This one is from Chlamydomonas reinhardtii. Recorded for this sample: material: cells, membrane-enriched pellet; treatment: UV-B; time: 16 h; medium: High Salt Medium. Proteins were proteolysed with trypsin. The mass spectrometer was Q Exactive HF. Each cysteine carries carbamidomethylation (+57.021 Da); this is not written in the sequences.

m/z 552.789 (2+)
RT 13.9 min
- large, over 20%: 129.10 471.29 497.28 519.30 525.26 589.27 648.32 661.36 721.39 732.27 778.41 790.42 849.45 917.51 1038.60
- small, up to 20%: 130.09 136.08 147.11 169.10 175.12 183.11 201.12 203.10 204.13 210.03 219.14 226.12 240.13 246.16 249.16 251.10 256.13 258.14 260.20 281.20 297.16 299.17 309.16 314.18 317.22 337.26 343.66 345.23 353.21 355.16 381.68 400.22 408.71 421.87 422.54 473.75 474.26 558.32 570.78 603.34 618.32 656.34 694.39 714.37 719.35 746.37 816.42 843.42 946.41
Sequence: TGPAGYSPGIGK
Match probability: 99%
PTMs: none; Calculated monoisotopic mass: 1103.5611 Da; Cleavages seen: 9 of 11; Source protein: Chlorophyll a-b binding protein, chloroplastic (lhcb5, Q9FEK6); Protein's organism: Chlamydomonas reinhardtii; Neutral mass: 1103.563 Da; Cleavage: one end was not made by the enzyme
Fragment annotation:
| m/z | ion |
|---|---|
| 147.11 | y1+ |
| 204.13 | y2+ |
| 317.22 | y3+ |
| 471.29 | y5+ |
| 558.32 | y6+ |
| 721.39 | y7+ |
| 778.41 | y8+ |
| 849.45 | y9+ |
| 473.75 | y10++ |
| 256.13 | b3+ |
| 129.10 | y1-H2O+ |
| 130.09 | y1-NH3+ |
| 309.16 | b4-H2O+ |
| 226.12 | int GPA |
| 136.08 | Imm-Y |